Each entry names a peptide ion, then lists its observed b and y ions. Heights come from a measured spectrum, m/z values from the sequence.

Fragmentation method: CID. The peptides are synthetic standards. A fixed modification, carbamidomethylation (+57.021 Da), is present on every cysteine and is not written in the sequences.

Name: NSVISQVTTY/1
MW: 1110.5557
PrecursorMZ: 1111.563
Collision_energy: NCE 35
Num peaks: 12
384.177 4 y3+
414.235 6 b4+
483.245 4 y4+
501.267 4 b5+
611.304 17 y5+
629.325 15 b6+
698.336 19 y6+
728.394 100 b7+
811.420 31 y7+
829.441 28 b8+
910.488 4 y8+
930.489 94 b9+

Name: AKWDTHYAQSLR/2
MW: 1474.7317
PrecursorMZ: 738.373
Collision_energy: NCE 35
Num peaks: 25
288.203 2 y2+
369.201 2 y6++
375.235 7 y3+
386.219 9 b3+
437.730 4 y7++
451.711 1 b7++
487.230 1 b8++
488.254 10 y8++
501.246 16 b4+
503.294 9 y4+
545.767 4 y9++
574.331 27 y5+
602.293 6 b5+
638.807 100 y10++
651.317 2 b11++
702.855 14 y11++
874.453 33 y7+
902.416 19 b7+
973.453 5 b8+
975.501 37 y8+
1090.528 29 y9+
1101.511 8 b9+
1188.543 1 b10+
1276.607 17 y10+
1301.627 5 b11+

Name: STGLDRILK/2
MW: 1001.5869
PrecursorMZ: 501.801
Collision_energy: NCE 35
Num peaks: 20
147.113 8 y1+
189.087 13 b2+
246.108 8 b3+
260.197 15 y2+
322.708 1 y5++
359.193 4 b4+
372.206 4 b7++
373.281 7 y3+
379.250 5 y6++
407.761 90 y7++
428.748 7 b8++
458.285 47 y8++
474.219 29 b5+
529.382 61 y4+
630.321 15 b6+
644.409 43 y5+
743.405 40 b7+
757.493 10 y6+
814.515 67 y7+
856.489 100 b8+

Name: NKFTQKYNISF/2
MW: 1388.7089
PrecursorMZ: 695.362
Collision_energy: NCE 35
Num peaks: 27
243.145 23 b2+
253.118 21 y2+
310.164 4 b5++
366.202 6 y3+
374.211 4 b6++
386.205 4 y6++
390.214 48 b3+
455.743 2 b7++
480.245 6 y4+
491.261 33 b4+
500.759 6 y8++
512.764 19 b8++
569.306 90 b9++
574.293 4 y9++
612.822 96 b10++
619.320 40 b5+
638.340 37 y10++
643.309 19 y5+
747.415 31 b6+
771.404 33 y6+
899.462 25 y7+
910.478 31 b7+
1000.510 81 y8+
1024.521 23 b8+
1137.605 27 b9+
1147.578 100 y9+
1224.637 2 b10+

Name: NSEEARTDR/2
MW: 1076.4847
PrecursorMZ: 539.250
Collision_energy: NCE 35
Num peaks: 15
175.119 11 y1+
202.082 2 b2+
290.146 1 y2+
309.670 11 y5++
331.125 1 b3+
374.191 7 y6++
391.194 4 y3+
438.712 2 y7++
452.194 1 b8++
460.167 2 b4+
482.228 5 y8++
531.205 100 b5+
618.332 1 y5+
687.306 3 b6+
903.380 28 b8+

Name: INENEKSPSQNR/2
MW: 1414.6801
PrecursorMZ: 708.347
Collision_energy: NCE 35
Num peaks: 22
228.134 2 b2+
289.162 2 y2+
357.177 5 b3+
408.720 2 y7++
417.220 2 y3+
471.220 4 b4+
504.252 4 y4+
530.263 10 y9++
594.784 19 y10++
600.262 21 b5+
601.305 100 y5+
651.805 30 y11++
688.337 99 y6+
728.357 7 b6+
815.389 28 b7+
816.432 46 y7+
945.475 14 y8+
999.474 1 b9+
1059.518 11 y9+
1127.533 2 b10+
1188.560 5 y10+
1241.576 2 b11+

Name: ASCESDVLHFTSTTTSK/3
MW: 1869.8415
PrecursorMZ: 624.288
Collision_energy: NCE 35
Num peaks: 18
319.107 2 b3+
448.150 3 b4+
500.214 2 b9++
505.251 12 y9++
561.793 8 y10++
573.748 2 b10++
611.327 17 y11++
650.209 2 b6+
668.841 14 y12++
712.357 58 y13++
718.312 3 b13++
725.368 5 y7+
768.835 5 b14++
776.878 78 y14++
856.893 100 y15++
872.436 7 y8+
900.409 7 y16++
1009.495 2 y9+